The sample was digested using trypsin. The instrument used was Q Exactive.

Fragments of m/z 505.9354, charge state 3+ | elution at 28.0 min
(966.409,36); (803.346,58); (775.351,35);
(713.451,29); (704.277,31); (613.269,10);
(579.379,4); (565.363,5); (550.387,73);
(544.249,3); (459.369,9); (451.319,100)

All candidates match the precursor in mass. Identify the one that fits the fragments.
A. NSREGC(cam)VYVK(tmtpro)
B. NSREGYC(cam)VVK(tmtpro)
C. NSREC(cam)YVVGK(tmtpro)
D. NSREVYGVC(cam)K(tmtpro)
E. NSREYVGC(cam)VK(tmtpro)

NSREGC(cam)VYVK(tmtpro), labeled A. b and y ions matched to peaks: 7 for A, 4 for B, 1 for C, 1 for D and 3 for E.

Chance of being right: 99%
Peak labels:
451.319,y1
544.249,b5
550.387,y2
704.277,b6
713.451,y3
775.351,a7
803.346,b7
966.409,b8